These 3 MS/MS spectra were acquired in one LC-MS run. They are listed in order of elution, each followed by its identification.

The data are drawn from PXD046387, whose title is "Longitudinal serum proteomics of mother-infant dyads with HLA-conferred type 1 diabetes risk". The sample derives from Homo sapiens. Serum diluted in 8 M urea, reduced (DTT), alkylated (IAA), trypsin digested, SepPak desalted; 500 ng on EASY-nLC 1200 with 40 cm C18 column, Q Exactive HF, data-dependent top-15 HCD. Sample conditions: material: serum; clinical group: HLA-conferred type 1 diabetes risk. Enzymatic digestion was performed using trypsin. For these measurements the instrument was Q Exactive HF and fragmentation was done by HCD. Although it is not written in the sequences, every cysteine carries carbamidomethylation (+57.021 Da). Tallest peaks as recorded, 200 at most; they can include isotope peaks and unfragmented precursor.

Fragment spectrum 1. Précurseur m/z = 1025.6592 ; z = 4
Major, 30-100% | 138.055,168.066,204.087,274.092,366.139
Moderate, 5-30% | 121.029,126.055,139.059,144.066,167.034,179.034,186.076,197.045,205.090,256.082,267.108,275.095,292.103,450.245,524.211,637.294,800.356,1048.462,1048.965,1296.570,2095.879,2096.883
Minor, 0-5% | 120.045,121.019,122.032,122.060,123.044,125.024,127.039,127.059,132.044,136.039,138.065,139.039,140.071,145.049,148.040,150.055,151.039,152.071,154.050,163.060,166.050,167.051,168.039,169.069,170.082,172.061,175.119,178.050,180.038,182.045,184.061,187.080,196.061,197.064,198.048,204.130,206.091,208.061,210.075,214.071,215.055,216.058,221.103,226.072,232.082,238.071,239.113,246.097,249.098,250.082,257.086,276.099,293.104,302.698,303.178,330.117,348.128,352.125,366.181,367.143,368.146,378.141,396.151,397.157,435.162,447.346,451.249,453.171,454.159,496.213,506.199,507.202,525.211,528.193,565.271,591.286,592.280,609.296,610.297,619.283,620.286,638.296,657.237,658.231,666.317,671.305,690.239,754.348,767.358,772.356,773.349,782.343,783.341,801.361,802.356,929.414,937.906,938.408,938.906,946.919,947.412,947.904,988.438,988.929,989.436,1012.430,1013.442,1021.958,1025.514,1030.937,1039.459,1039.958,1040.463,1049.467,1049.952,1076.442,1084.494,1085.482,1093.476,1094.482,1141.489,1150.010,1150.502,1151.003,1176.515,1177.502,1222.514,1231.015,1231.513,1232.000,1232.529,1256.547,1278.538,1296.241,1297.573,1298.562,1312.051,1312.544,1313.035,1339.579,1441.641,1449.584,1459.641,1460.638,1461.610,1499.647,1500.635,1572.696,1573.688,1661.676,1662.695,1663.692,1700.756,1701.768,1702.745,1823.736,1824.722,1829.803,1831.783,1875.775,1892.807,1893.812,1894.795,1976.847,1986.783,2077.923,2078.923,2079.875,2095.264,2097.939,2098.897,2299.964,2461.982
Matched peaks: 138.06 (HexNAc fragment oxonium), 139.06 (HexNAc fragment oxonium iso1), 144.07 (HexNAc fragment oxonium), 168.07 (HexNAc-2H2O oxonium), 169.07 (HexNAc-2H2O oxonium iso1), 175.12 (y(1)), 186.08 (HexNAc-H2O oxonium), 187.08 (HexNAc-H2O oxonium iso1), 204.09 (HexNAc oxonium), 205.09 (HexNAc oxonium iso1), 206.09 (HexNAc oxonium iso2), 249.10 (b(2)-H2O), 267.11 (b(2)), 274.09 (NeuAc-H2O oxonium), 275.10 (NeuAc-H2O oxonium iso1), 276.10 (NeuAc-H2O oxonium iso2), 292.10 (NeuAc oxonium), 293.10 (NeuAc oxonium iso1), 366.14 (HexHexNAc oxonium), 367.14 (HexHexNAc oxonium iso1), 368.15 (HexHexNAc oxonium iso2), 396.15 (b(3)), 397.16 (b(3) iso1), 435.16 (b(4)-H2O), 450.25 (y(3)), 451.25 (y(3) iso1), 496.21 (a(5)), 506.20 (b(5)-H2O), 507.20 (b(5)-H2O iso1), 524.21 (b(5)), 525.21 (b(5) iso1), 528.19 (Hex2HexNAc oxonium), 609.30 (a(6)), 610.30 (a(6) iso1), 619.28 (b(6)-H2O), 620.29 (b(6)-H2O iso1), 637.29 (b(6)), 638.30 (b(6) iso1), 657.24 (HexHexNAcNeuAc oxonium), 772.36 (a(7)), 782.34 (b(7)-H2O), 783.34 (b(7)-H2O iso1), 800.36 (b(7)), 801.36 (b(7) iso1), 946.92 (Y0++), 947.41 (Y0++ iso1), 1012.43 (b(9)), 1013.44 (b(9) iso1), 1048.46 (Y1++), 1048.97 (Y1++ iso1), 1049.47 (Y1++ iso2), 1150.01 (Y2++), 1150.50 (Y2++ iso1), 1151.00 (Y2++ iso2)
Possible peptides:
  EHEGAIYPDN[Glycan:HexNAc4Hex5NeuAc2]TTDFQR with an M+2 precursor - fairly high, 90%
Mods: an N-glycan of composition HexNAc4Hex5NeuAc2 on N10
Explained intensity: 69%
Cleavages seen: 8 of 15

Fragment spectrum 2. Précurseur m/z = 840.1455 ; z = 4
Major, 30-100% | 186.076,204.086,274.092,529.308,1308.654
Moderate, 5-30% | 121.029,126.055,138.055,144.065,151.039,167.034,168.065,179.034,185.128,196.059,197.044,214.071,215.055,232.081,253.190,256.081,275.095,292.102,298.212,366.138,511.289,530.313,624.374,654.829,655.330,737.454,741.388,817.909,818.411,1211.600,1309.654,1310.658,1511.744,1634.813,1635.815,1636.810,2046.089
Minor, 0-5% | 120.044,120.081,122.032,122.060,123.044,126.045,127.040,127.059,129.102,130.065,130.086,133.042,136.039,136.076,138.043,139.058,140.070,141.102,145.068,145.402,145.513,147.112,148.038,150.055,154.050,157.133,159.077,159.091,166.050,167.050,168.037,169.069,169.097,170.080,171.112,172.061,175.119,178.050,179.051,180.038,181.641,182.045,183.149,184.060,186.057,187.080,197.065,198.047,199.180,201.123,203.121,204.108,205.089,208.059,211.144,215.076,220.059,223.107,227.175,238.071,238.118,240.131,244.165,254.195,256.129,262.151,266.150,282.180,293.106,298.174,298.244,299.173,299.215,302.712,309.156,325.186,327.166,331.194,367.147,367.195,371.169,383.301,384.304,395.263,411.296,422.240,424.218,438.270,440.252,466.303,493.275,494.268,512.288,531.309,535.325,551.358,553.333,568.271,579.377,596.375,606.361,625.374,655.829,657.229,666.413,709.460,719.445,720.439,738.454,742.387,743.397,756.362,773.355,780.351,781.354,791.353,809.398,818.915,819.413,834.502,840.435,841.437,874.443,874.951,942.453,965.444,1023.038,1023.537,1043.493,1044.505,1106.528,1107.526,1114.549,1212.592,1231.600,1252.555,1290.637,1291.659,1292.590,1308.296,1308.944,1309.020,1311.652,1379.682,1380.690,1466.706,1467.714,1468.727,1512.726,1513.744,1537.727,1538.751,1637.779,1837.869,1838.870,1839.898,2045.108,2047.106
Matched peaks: 138.06 (HexNAc fragment oxonium), 139.06 (HexNAc fragment oxonium iso1), 141.10 (PA-CO internal), 144.07 (HexNAc fragment oxonium), 145.07 (HexNAc fragment oxonium iso1), 157.13 (a(2)), 159.08 (AS internal), 168.07 (HexNAc-2H2O oxonium), 169.07 (HexNAc-2H2O oxonium iso1), 169.10 (PA internal), 171.11 (AV internal), 175.12 (y(1)), 183.15 (LP-CO internal), 185.13 (b(2)), 186.08 (HexNAc-H2O oxonium), 187.08 (HexNAc-H2O oxonium iso1), 199.18 (IL-CO internal), 204.09 (HexNAc oxonium), 205.09 (HexNAc oxonium iso1), 211.14 (LP internal), 227.18 (IL internal), 238.12 (PAS-H2O internal), 256.13 (PAS internal), 262.15 (y(2)), 266.15 (APP internal), 274.09 (NeuAc-H2O oxonium), 275.10 (NeuAc-H2O oxonium iso1), 282.18 (LPA internal), 292.10 (NeuAc oxonium), 293.11 (NeuAc oxonium iso1), 298.21 (b(3)), 299.22 (b(3) iso1), 327.17 (PASA internal), 366.14 (HexHexNAc oxonium), 367.20 (PPAT internal), 383.30 (a(4)), 384.30 (a(4) iso1), 395.26 (AILP internal), 411.30 (b(4)), 424.22 (PASAP internal), 529.31 (y(5)), 530.31 (y(5) iso1), 568.27 (PPATSN internal), 654.83 (y(13)++), 655.33 (y(13)++ iso1), 655.83 (y(13)++ iso2), 666.41 (b(7)), 709.46 (a(8)), 719.45 (b(8)-H2O), 737.45 (b(8)), 738.45 (b(8) iso1), 741.39 (y(7)), 742.39 (y(7) iso1), 743.40 (y(7) iso2), 817.91 (y(17)++), 818.41 (y(17)++ iso1), 818.92 (y(17)++ iso2), 819.41 (y(17)++ iso3), 874.44 (y(18)++), 874.95 (y(18)++ iso1), 1211.60 (y(12)), 1308.65 (y(13)), 1309.65 (y(13) iso1), 1310.66 (y(13) iso2), 1311.65 (y(13) iso3), 1379.68 (y(14)), 1380.69 (y(14) iso1), 1634.81 (y(17)), 1635.82 (y(17) iso1), 1636.81 (y(17) iso2), 2045.11 (Y0)
Possible peptides:
  LAILPASAPPATSNPDPAVSR plus O-linked sugar of composition HexNAc2Hex2NeuAc2 (+1312.455 Da), site not determined - fairly high, 90%

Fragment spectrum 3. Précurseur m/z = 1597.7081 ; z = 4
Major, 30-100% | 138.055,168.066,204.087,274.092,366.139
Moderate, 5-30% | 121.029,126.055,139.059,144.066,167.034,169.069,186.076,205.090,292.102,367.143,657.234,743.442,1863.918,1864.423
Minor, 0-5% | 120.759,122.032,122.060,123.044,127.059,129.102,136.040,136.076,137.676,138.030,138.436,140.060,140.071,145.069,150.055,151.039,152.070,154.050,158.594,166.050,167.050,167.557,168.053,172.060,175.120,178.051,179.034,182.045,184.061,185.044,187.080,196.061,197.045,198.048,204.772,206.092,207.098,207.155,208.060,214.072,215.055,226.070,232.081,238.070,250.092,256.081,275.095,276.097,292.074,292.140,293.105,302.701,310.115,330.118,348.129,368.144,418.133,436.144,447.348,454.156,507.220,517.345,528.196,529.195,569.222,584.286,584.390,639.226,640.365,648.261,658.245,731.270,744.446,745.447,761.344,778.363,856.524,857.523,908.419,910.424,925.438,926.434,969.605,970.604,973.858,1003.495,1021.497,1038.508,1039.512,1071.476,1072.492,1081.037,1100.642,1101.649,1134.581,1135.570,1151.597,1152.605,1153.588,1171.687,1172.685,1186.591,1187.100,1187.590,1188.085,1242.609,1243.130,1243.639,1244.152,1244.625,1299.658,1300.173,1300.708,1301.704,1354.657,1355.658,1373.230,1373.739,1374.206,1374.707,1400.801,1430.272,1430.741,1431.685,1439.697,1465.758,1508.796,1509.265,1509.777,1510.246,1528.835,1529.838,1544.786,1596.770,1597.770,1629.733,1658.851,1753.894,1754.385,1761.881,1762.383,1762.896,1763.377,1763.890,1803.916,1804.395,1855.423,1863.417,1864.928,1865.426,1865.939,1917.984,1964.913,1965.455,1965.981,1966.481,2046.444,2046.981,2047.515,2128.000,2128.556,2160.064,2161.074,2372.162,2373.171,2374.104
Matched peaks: 138.06 (HexNAc fragment oxonium), 139.06 (HexNAc fragment oxonium iso1), 144.07 (HexNAc fragment oxonium), 145.07 (HexNAc fragment oxonium iso1), 168.07 (HexNAc-2H2O oxonium), 169.07 (HexNAc-2H2O oxonium iso1), 175.12 (y(1)), 186.08 (HexNAc-H2O oxonium), 187.08 (HexNAc-H2O oxonium iso1), 204.09 (HexNAc oxonium), 205.09 (HexNAc oxonium iso1), 206.09 (HexNAc oxonium iso2), 366.14 (HexHexNAc oxonium), 367.14 (HexHexNAc oxonium iso1), 368.14 (HexHexNAc oxonium iso2), 517.35 (y(4)), 528.20 (Hex2HexNAc oxonium), 529.20 (Hex2HexNAc oxonium iso1), 743.44 (y(6)), 744.45 (y(6) iso1), 745.45 (y(6) iso2), 761.34 (b(8)-NH3), 856.52 (y(7)), 857.52 (y(7) iso1), 908.42 (b(9)-NH3), 969.61 (y(8)), 970.60 (y(8) iso1), 1021.50 (b(10)-NH3), 1038.51 (b(10)), 1039.51 (b(10) iso1), 1100.64 (y(9)), 1101.65 (y(9) iso1), 1171.69 (y(10)), 1172.69 (y(10) iso1), 1186.59 (y(20)++), 1187.10 (y(20)++ iso1), 1243.13 (y(21)++), 1243.64 (y(21)++ iso1), 1244.15 (y(21)++ iso2), 1300.71 (y(11)), 1301.70 (y(11) iso1), 1761.88 (Y0++), 1762.38 (Y0++ iso1), 1762.90 (Y0++ iso2), 1863.42 (Y1++), 1863.92 (Y1++ iso1), 1864.42 (Y1++ iso2), 1864.93 (Y1++ iso3)
Possible peptides:
  YTGNASALFILPDQDKMEEVEAMLLPETLKR, glycosylated (about 2864 Da of glycan, composition uncertain), taking the precursor as the M+1 isotope peak - fairly high, 90%